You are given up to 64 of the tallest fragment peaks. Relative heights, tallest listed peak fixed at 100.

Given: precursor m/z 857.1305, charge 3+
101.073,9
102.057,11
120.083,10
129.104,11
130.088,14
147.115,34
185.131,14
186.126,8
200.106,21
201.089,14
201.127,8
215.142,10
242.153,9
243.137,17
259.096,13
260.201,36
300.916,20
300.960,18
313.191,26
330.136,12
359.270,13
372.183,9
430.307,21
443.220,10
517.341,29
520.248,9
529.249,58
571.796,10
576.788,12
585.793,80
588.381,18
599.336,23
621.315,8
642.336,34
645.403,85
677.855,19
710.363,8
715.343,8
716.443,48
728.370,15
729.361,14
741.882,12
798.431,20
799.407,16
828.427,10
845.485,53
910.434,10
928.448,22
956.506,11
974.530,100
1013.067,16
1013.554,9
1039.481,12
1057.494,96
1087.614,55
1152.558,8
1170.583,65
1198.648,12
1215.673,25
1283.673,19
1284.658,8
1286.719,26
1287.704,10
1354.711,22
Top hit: EAAAK[Carbamidomethyl]AEAEEILAQLEEAGASAVIK
Estimated confidence: 55%
Close rivals: EAAAKAE[Carbamidomethyl]AEEILAQLEEAGASAVIK, probability 15%
Neutral mass: 2568.370 Da
Fragment assignments under the best match: 101.073 -> Imm-Q, 102.057 -> a(1), 129.104 -> y(1)-H2O, 130.088 -> y(1)-NH3, 147.115 -> y(1), 185.131 -> int(LA), 200.106 -> int(AQ), 201.089 -> b(2), 215.142 -> int(EI-CO), 242.153 -> int(QL), 243.137 -> int(EI), 259.096 -> int(EE), 260.201 -> y(2), 313.191 -> int(LAQ), 330.136 -> int(EAE), 359.270 -> y(3), 372.183 -> int(EEI), 430.307 -> y(4), 443.220 -> int(AEEI), 517.341 -> y(5), 520.248 -> b(10)-H2O++, 529.249 -> b(10)++, 576.788 -> b(11)-H2O++, 585.793 -> b(11)++, 588.381 -> y(6), 599.336 -> y(12)-H2O++, 642.336 -> b(12)++, 645.403 -> y(7), 677.855 -> b(13)++, 710.363 -> b(7)-H2O, 716.443 -> y(8), 728.370 -> b(7), 741.882 -> b(14)++, 798.431 -> b(15)++, 799.407 -> b(8), 845.485 -> y(9), 910.434 -> b(9)-H2O, 928.448 -> b(9), 974.530 -> y(10), 1039.481 -> b(10)-H2O, 1057.494 -> b(10), 1087.614 -> y(11), 1152.558 -> b(11)-H2O, 1170.583 -> b(11), 1198.648 -> y(12)-NH3, 1215.673 -> y(12), 1283.673 -> b(12), 1286.719 -> y(13), 1354.711 -> b(13)

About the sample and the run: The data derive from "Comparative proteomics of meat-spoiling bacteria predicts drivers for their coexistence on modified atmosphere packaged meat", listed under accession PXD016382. Experimental condition: material: bacterial cells; medium: meat simulation medium; time: exponential growth phase. Protease for the digest: trypsin. Which instrument and fragmentation? Q Exactive HF-X and HCD.